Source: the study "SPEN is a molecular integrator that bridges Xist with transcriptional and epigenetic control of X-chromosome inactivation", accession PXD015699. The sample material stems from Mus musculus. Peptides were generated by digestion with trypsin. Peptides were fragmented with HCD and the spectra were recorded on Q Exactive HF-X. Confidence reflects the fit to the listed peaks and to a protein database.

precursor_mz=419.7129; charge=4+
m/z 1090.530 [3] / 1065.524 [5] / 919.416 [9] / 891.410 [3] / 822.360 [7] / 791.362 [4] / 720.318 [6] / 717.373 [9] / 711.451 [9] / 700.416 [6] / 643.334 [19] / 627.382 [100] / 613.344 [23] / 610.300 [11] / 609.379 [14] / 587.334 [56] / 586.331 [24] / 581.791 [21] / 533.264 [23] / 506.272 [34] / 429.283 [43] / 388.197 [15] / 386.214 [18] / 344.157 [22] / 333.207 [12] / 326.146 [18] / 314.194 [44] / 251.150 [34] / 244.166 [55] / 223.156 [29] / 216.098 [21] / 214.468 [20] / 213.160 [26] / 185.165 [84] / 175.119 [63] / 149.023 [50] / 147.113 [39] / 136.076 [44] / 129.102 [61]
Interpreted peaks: y1+ +K = 147.113; y2+ +P = 244.166; y6+ = 717.373; y9+ +GYQ = 1065.524; y9++ = 533.264; y10++ +P = 581.791; y10+++ = 388.197; y11++ +G = 610.300; b3+ +AGS = 216.098; b4+ +Q = 344.157; y1-H2O+ = 129.102; b4-H2O+ = 326.146; PGYQHH internal = 720.318; imm(Y) = 136.076
Match: AGSQLGPGYQHHAQPK - 99%
Elemental formula: C73H110N24O22
Calculated mass: 1674.8227 Da
Precursor mass error: -0.1 ppm
Matched intensity: 32%
Backbone bonds with an ion: 8 of 15
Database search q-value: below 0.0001
Source protein: Kinesin-like protein KIF23 (Kif23, E9Q5G3)
Measured neutral mass: 1674.822 Da